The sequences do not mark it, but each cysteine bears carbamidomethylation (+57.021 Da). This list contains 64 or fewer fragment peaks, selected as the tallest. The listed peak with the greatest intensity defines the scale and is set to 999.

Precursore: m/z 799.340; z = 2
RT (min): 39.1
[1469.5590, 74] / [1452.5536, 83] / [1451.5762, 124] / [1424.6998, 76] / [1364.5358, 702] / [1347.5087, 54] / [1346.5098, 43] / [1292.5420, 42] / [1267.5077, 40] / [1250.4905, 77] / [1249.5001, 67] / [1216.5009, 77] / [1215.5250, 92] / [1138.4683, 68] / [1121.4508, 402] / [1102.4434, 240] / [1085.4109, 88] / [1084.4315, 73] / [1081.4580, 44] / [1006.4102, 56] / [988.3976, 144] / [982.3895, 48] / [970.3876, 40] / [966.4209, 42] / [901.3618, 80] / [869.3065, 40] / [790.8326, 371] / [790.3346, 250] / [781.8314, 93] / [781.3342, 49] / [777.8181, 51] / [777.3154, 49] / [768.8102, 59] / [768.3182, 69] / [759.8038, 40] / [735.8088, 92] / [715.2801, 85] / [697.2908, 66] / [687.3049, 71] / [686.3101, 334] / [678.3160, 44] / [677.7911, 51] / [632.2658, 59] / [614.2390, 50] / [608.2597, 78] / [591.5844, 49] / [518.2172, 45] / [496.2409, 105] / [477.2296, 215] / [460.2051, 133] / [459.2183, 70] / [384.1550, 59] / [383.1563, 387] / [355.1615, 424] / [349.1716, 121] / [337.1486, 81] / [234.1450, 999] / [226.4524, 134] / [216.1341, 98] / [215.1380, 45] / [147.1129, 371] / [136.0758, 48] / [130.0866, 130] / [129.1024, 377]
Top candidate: AHWREMHDEGDSK
Reliability: tentative
Competing matches: none in contention
Neutral mass: 1596.665 Da
Annotated peaks: 129.1024 [y1-H2O], 130.0866 [y1-NH3], 147.1129 [y1], 216.1341 [y2-H2O], 234.1450 [y2], 349.1716 [y3], 790.3346 [prec-H2O++], 790.8326 [prec-NH3++], 1347.5087 [b11-NH3], 1364.5358 [b11], 1451.5762 [b12]

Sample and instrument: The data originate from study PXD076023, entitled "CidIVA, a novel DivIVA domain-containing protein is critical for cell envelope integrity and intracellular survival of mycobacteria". Sample details: organism: Mycobacterium smegmatis; material: cell lysate immunoprecipitate; treatment: anti-FLAG pull-down; time: 12 h growth. The protease used was trypsin. How were the spectra acquired? On orbitrap, using HCD.